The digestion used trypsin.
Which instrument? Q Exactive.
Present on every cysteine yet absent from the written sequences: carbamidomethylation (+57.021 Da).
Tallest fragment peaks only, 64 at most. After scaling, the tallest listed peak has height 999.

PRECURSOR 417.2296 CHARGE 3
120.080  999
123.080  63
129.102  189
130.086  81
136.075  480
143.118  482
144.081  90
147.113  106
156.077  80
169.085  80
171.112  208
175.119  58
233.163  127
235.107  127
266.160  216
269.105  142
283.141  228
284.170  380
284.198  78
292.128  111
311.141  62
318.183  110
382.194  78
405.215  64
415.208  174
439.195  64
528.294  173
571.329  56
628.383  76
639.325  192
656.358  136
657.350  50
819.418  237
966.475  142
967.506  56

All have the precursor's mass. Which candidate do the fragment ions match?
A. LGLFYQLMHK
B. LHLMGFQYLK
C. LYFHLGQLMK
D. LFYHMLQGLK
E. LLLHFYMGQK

It's A: LGLFYQLMHK.

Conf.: almost certain, 99%
Interpreted peaks: 120.080 Imm-F | 143.118 a(2) | 136.075 Imm-Y | 284.170 y(2) | 819.418 y(6) | 266.160 y(2)-18 | 171.112 b(2) | 639.325 y(5)-17 | 129.102 y(1)-18 | 415.208 y(3) | 528.294 y(4) | 966.475 y(7) | 269.105 MH internal | 656.358 y(5) | 292.128 YQ internal | 147.113 y(1) | 130.086 y(1)-17 | 284.198 b(3) | 405.215 YQL internal | 439.195 FYQ internal